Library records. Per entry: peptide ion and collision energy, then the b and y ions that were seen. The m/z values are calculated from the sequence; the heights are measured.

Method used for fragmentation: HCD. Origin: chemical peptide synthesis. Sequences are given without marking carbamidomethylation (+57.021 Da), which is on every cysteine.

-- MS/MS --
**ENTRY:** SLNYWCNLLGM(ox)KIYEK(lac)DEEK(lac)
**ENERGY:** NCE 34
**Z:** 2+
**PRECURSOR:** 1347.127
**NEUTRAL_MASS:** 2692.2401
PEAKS
201.123; 52 (b2)
315.166; 40 (b3)
592.246; 100 (y4)
792.362; 70 (y5)

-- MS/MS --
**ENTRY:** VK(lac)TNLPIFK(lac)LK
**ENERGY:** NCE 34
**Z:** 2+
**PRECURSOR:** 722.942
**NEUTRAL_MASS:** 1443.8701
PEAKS
147.113; 12 (y1)
260.197; 11 (y2)
300.192; 59 (b2)
401.239; 13 (b3)
409.263; 2 (y6(2+))
460.313; 24 (y3)
515.282; 5 (b4)
607.381; 26 (y4)
628.366; 9 (b5)
673.408; 2 (y10(2+))
720.465; 5 (y5)
817.518; 100 (y6)
930.602; 16 (y7)
1044.645; 20 (y8)
1145.693; 59 (y9)
1345.809; 2 (y10)

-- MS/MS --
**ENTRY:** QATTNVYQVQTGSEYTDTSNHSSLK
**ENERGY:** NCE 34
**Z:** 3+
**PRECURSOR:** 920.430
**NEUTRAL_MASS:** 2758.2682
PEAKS
147.113; 18 (y1)
200.103; 36 (b2)
347.229; 22 (y3)
434.261; 24 (y4)
571.320; 32 (y5)
615.310; 36 (b6)
685.363; 23 (y6)
772.395; 28 (y7)
873.442; 56 (y8)
877.895; 27 (y16(2+))
906.432; 26 (b8)
927.429; 27 (y17(2+))
988.469; 100 (y9)
1089.517; 93 (y10)
1252.580; 65 (y11)
1381.623; 28 (y12)
1525.677; 63 (y14)
1626.724; 50 (y15)